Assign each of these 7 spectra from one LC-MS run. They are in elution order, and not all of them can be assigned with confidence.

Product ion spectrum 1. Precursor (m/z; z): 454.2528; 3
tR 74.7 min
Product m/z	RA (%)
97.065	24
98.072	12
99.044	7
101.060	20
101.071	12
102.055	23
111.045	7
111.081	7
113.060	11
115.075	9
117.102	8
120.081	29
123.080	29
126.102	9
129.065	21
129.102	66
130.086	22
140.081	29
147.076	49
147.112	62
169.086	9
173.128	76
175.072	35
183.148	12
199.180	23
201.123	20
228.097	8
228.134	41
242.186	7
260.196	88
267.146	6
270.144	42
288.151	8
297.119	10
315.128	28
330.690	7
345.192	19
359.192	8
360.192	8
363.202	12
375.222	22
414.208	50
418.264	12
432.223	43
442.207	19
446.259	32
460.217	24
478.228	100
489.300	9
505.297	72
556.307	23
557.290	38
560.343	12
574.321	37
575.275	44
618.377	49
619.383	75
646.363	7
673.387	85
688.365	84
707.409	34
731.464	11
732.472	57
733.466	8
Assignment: KFSDPIVQADIK
Reliability: firm
Annotated peaks: immonium Q at 101.071, immonium F at 120.081, y1-H2O at 129.102, y1-NH3 at 130.086, y1 at 147.112, y2-H2O at 242.186, y2 at 260.196, int(QAD) at 315.128, b3-H2O at 345.192, b3 at 363.202, y3 at 375.222, y4 at 446.259, b4-H2O at 460.217, b4 at 478.228, y5-H2O at 556.307, y5-NH3 at 557.290, y5 at 574.321, y6 at 673.387, b6 at 688.365

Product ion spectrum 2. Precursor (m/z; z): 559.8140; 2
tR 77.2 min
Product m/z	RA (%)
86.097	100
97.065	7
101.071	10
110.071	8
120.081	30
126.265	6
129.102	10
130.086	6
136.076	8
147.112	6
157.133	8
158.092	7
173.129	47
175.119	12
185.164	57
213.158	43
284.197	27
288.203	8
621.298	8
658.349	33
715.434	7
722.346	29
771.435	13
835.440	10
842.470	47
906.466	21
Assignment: VLALTADM(+15.99)IR
Reliability: firm
Annotated peaks: immonium L/I at 86.097, y1-NH3 at 158.092, y1 at 175.119, a2 at 185.164, b2 at 213.158, b3 at 284.197, y2 at 288.203, y5 at 621.298, y6-CH4SO at 658.349, y6 at 722.346, y7-CH4SO at 771.435, y7 at 835.440, y8-CH4SO at 842.470, y8 at 906.466

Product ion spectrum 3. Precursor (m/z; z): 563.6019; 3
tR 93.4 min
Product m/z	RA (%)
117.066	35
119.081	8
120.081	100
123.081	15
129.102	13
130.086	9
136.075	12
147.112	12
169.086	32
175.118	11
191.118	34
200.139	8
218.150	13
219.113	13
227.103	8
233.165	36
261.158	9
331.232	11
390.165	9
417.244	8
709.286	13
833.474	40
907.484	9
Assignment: FIM(+15.99)DGEM(+15.99)PEYLLAK
Reliability: good
Annotated peaks: immonium F at 120.081, y1-H2O at 129.102, y1-NH3 at 130.086, immonium Y at 136.075, y1 at 147.112, y2-H2O at 200.139, y2 at 218.150, int(PE) at 227.103, a2 at 233.165, b2 at 261.158, y3 at 331.232, int(PEY) at 390.165, y7++ at 417.244, b6 at 709.286, y7 at 833.474

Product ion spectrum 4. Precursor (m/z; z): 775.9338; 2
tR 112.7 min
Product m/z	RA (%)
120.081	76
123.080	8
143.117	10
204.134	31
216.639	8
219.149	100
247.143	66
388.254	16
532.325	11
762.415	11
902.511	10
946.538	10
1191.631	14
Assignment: FVLGSTALM(+15.99)QVALGK
Reliability: good
Annotated peaks: immonium F at 120.081, y2 at 204.134, a2 at 219.149, b2 at 247.143, y4 at 388.254, y7 at 762.415, y9 at 946.538, y12 at 1191.631

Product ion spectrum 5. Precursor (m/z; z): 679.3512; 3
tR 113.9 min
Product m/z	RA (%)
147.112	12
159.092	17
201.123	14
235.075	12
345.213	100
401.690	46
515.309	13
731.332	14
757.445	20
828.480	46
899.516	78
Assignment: M(+15.99)SGIATATAAM(+15.99)VAALEGLPTK
Reliability: good
Annotated peaks: y1 at 147.112, b2 at 235.075, y3 at 345.213, b8-H2O at 731.332, y7 at 757.445, y8 at 828.480, y9 at 899.516

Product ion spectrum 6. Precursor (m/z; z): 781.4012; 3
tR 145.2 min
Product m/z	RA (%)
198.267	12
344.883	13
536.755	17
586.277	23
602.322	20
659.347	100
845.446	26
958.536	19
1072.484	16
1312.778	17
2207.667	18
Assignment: GSSAAEQEAAVAVAAALSVGGAAVER
Reliability: tentative
Annotated peaks: y6 at 602.322, y7 at 659.347, y9 at 845.446, y10 at 958.536, b12 at 1072.484

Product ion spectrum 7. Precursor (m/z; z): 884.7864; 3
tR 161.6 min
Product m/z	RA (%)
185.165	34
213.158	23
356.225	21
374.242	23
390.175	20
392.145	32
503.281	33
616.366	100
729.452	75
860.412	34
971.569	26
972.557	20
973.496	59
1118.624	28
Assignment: LVEGGFQELVFEDAM(+15.99)ELLLEQVK
Reliability: good
Annotated peaks: a2 at 185.165, b2 at 213.158, y6-H2O++ at 356.225, y3 at 374.242, int(GGFQ) at 390.175, int(FED) at 392.145, y4 at 503.281, y5 at 616.366, y6 at 729.452, b8 at 860.412, y8 at 971.569, b9 at 973.496, y9 at 1118.624

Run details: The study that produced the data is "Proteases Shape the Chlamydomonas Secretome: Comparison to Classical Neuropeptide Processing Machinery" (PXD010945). The sample was sourced from Chlamydomonas reinhardtii. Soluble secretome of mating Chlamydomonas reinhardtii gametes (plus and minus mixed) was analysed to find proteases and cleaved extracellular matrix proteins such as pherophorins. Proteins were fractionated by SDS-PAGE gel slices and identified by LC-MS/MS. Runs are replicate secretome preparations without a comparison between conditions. Sample conditions: material: soluble secretome of mating gametes; extract: SDS-PAGE gel slice, tryptic digest. The digesting enzyme was trypsin. What were the spectra measured on? Orbitrap Fusion.